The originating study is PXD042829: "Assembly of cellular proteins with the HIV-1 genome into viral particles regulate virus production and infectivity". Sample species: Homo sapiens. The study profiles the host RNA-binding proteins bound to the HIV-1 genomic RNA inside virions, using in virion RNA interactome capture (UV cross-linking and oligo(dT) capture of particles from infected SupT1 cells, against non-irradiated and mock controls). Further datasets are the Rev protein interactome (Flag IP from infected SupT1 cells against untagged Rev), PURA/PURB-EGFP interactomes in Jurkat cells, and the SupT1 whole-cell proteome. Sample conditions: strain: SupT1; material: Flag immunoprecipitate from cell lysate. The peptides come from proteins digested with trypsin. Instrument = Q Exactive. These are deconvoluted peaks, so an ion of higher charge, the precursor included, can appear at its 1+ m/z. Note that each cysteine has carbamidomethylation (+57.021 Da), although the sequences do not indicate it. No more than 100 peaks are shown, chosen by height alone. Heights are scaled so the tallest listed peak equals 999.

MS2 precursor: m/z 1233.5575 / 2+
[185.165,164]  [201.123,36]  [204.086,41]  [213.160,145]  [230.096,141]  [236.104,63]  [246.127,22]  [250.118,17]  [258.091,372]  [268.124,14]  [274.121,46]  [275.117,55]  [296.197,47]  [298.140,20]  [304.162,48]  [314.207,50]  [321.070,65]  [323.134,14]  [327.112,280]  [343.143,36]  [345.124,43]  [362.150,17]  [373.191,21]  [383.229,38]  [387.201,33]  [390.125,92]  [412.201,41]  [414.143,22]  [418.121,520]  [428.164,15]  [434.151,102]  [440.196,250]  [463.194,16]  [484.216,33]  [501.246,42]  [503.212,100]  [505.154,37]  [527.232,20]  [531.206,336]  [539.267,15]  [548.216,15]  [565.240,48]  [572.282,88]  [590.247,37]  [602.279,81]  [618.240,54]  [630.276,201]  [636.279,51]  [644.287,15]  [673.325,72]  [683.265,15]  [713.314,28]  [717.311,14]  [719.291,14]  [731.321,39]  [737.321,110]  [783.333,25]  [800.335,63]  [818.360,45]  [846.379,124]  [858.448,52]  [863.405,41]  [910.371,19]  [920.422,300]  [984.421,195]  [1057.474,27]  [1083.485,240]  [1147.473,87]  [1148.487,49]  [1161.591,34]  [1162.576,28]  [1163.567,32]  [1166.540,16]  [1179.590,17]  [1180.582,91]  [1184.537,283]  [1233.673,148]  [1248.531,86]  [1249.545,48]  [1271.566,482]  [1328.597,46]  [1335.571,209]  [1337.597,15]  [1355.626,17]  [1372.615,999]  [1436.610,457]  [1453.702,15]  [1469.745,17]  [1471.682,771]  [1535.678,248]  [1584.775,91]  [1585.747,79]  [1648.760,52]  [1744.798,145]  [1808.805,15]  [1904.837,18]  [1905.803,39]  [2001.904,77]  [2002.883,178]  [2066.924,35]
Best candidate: LVTSPCCIVTSTYGW[+3.9949]TANM[+15.9949]ER
Confidence: 90%
Mods: oxidation to kynurenine on W15 and oxidation on M19
Elemental formula: C103H164N28O36S3
Theoretical neutral mass: 2465.1025 Da
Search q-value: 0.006
From protein: Heat shock protein HSP 90-alpha (HSP90AA1, P07900)
Residues: 592-612
Precursor neutral mass: 2465.100 Da
What each peak is:
185.165	a2
213.160	b2
296.197	b3-H2O
304.162	y2
314.207	b3
327.112	internal-SPC-H2O
345.124	internal-SPC
373.191	internal-CIV
383.229	b4-H2O
387.201	y3-CH4SO
418.121	internal-PCC
434.151	internal-CCI
505.154	internal-SPCC
531.206	internal-PCCI
548.216	y4-NH3
565.240	y4
572.282	y5-CH4SO
630.276	internal-PCCIV
636.279	y5
673.325	y6-CH4SO
731.321	internal-PCCIVT
737.321	y6
800.335	b7-H2O
818.360	b7
863.405	y7-CH4SO
910.371	y7-NH3
920.422	y8-CH4SO
984.421	y8
1083.485	y9-CH4SO
1147.473	y9
1184.537	y10-CH4SO
1248.531	y10
1271.566	y11-CH4SO
1335.571	y11
1372.615	y12-CH4SO
1436.610	y12
1471.682	y13-CH4SO
1535.678	y13
1584.775	y14-CH4SO
1648.760	y14
1744.798	y15-CH4SO
1808.805	y15
1904.837	y16-CH4SO